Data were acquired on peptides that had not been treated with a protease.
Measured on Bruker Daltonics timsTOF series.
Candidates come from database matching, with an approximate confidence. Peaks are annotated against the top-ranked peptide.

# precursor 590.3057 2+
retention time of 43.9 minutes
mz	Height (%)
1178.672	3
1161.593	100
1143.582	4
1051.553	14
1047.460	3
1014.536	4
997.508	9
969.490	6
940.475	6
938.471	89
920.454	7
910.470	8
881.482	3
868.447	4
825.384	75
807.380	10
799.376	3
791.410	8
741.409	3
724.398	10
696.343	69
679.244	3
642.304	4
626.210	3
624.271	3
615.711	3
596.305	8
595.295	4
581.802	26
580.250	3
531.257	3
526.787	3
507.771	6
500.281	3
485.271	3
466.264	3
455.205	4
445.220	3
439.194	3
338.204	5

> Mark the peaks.
y3 439.194 | y4 595.295 | y5 696.343 | y6 825.384 | y7 938.471 | y8 1051.553 | b6 741.409 | b8 1014.536 | b8^2+ 507.771 | y6-H2O 807.380 | y7-H2O 920.454 | b3-NH3 338.204 | b4-H2O 466.264 | b6-NH3 724.398 | b7-NH3 910.470 | b8-NH3 997.508 | precursor-NH3^2+ 581.802 | LETR internal 500.281 | TRWS internal 531.257

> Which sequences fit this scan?
QLLETRWSF (prob. 99%)

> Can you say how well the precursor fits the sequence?
Referenced to the computed m/z of 590.3115, the error is -9.8 ppm.